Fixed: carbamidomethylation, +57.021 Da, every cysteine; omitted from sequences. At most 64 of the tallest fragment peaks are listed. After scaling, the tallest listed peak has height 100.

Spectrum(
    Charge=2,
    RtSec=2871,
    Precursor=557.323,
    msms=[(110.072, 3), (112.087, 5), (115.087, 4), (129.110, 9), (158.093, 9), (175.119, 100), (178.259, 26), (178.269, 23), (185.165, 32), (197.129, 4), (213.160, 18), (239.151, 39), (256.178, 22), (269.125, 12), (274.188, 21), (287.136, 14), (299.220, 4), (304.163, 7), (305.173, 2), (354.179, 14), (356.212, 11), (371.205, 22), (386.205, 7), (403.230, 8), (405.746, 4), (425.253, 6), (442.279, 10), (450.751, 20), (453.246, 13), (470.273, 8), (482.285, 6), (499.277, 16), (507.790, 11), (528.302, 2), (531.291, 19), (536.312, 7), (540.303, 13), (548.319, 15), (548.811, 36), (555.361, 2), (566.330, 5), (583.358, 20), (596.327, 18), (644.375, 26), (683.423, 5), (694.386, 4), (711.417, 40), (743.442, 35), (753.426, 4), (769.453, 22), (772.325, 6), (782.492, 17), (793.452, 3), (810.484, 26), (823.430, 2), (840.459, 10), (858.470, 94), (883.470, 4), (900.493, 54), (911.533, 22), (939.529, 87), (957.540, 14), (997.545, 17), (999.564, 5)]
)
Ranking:
- VRDVIQVER [99%]
Modifications: none
Chemical formula: C47H84N16O15
Explained intensity: 75%
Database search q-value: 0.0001
Protein match: Conjugal transfer protein B (trbB, Q2K2R0)
Protein positions: 294-302
Organism: Rhizobium etli
Order not fixed by the main ion series: none
Fragment assignments: y(1) at 175.119, y(2) at 304.163, y(3) at 403.230, y(4) at 531.291, y(5) at 644.375, y(6) at 743.442, y(7) at 858.470, y(8)(2+) at 507.790, b(2) at 256.178, b(3) at 371.205, b(4) at 470.273, b(5) at 583.358, b(6) at 711.417, b(6)(2+) at 356.212, b(7) at 810.484, b(7)(2+) at 405.746, b(8) at 939.529, y(1)-NH3 at 158.093, y(2)-NH3 at 287.136, y(3)-NH3 at 386.205, y(7)-H2O at 840.459, y(8)-NH3 at 997.545, y(8)-NH3(2+) at 499.277, b(2)-NH3 at 239.151, b(3)-NH3 at 354.179, b(4)-NH3 at 453.246, b(5)-NH3 at 566.330, b(6)-NH3 at 694.386, b(7)-NH3 at 793.452, a(4) at 442.279, a(5) at 555.361, a(6) at 683.423, a(7) at 782.492, a(8) at 911.533, prec-H2O(2+) at 548.319, prec-NH3(2+) at 548.811, internal VI-CO at 185.165, internal VI at 213.160, imm. R-NH3 at 112.087

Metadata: The sample is from Rhizobium etli CFN 42. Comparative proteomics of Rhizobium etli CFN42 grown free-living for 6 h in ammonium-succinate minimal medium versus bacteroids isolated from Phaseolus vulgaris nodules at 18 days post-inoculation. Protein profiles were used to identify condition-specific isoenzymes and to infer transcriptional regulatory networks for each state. Conditions of this sample: strain: CFN42; material: free-living cells; setting: free-living culture; time: 6 h growth; medium: minimal medium with ammonium chloride and succinate. The proteins underwent trypsin digestion. Setup: LTQ, HCD.